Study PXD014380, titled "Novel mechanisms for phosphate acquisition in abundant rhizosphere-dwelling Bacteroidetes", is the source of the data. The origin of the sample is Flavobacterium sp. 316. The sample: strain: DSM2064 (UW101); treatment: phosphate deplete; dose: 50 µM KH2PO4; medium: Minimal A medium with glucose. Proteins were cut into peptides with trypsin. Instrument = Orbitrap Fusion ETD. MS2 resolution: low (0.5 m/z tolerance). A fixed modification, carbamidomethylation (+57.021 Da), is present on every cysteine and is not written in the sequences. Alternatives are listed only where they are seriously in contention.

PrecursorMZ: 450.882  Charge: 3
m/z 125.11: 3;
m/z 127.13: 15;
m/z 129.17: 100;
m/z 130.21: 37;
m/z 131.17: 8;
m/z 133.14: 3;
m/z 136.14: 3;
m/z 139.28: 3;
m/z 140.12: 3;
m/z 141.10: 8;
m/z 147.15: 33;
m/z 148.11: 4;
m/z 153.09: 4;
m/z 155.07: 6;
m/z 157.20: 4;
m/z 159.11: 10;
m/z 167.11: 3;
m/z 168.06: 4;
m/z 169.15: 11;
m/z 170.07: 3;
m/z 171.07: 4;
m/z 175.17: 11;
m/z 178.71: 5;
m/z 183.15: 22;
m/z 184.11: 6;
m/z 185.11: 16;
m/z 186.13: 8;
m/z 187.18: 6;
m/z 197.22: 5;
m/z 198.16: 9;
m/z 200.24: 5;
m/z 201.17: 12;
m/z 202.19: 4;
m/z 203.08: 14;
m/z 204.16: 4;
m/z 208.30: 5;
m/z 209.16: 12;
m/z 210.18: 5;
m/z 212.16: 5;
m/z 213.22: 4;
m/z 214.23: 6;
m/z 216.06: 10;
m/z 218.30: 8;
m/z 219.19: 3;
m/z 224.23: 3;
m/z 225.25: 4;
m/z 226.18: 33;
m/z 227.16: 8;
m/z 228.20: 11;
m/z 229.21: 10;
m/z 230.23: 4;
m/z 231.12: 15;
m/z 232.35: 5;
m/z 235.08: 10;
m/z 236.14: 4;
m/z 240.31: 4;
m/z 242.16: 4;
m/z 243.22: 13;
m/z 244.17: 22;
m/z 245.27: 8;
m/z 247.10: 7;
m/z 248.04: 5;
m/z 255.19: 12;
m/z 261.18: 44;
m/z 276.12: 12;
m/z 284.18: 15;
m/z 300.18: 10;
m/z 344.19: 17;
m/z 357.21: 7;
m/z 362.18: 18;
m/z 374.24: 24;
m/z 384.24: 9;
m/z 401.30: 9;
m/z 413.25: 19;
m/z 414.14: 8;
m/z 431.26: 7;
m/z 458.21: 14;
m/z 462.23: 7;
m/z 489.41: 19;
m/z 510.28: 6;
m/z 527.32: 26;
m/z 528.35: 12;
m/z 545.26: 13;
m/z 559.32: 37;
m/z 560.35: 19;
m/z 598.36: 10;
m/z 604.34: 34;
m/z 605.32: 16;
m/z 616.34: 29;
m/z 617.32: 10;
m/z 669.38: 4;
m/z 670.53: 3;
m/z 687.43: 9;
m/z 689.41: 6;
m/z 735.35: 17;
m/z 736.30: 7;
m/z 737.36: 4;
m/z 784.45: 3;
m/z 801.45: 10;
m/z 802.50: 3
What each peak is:
| m/z | ion |
|---|---|
| 147.15 | y1 +K |
| 261.18 | y2 +N |
| 374.24 | y3 +L |
| 604.34 | y5 +DD |
| 300.18 | b3 +KGN |
| 401.30 | b4 +T |
| 201.17 | b4(2+) |
| 458.21 | b5 +G |
| 129.17 | y1-18 |
| 243.22 | y2-18 |
| 244.17 | y2-17 |
| 357.21 | y3-17 |
| 169.15 | b2-17 |
| 384.24 | b4-17 |
| 489.41 | b10(2+) or y4 |
| 605.32 | y5+i |
Candidate peptides:
  KGNTGAAM(ox)DDLNK	99%
PTMs: oxidation on M8 | Formula: C53H91N17O22S | Intensity explained: 33% | Order not shown by the fragments: K1-N3, A6-M8